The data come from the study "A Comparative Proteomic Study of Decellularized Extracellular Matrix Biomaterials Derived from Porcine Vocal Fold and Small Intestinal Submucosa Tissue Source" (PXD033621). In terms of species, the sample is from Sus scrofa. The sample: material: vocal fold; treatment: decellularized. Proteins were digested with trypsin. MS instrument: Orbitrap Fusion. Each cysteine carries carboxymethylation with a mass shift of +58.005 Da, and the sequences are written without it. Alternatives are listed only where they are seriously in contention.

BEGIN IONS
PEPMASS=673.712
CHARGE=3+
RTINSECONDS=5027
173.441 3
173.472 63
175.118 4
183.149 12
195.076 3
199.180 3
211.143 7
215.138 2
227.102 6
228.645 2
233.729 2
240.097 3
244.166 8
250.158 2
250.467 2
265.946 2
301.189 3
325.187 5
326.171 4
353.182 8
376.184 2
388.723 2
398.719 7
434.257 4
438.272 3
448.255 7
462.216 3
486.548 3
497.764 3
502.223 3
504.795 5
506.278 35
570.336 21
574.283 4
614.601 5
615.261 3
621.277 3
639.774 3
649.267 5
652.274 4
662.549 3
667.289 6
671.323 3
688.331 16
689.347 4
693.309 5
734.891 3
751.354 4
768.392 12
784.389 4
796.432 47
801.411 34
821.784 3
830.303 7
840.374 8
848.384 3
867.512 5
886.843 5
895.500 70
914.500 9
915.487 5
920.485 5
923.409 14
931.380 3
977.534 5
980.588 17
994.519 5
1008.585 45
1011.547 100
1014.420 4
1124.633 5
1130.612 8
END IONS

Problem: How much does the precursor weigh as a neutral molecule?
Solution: That works out to 2018.114 Da: (m/z − 1.00728) × 3.

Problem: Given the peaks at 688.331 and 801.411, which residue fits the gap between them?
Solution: The separation is 113.080, consistent with leucine or isoleucine (L/I) at residue mass 113.084.

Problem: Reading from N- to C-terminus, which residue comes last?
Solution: K = lysine.

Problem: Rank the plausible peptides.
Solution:
* RVNSLPEVLPILNSNEPK (0.99)

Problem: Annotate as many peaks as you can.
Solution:
244.166 → y2
574.283 → y5
688.331 → y6
801.411 → y7
914.500 → y8
1011.547 → y9
506.278 → y9^2
1124.633 → y10
570.336 → b5
796.432 → b7
398.719 → b7^2
895.500 → b8
448.255 → b8^2
1008.585 → b9
504.795 → b9^2
784.389 → y7-NH3
994.519 → y9-NH3
497.764 → y9-NH3^2
980.588 → a9
183.149 → LP-CO internal
211.143 → LP internal
227.102 → PE internal
326.171 → PEV internal
438.272 → PILN internal

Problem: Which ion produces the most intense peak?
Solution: m/z 1011.547: y9, the last 9 residues (PILNSNEPK), charge 1+.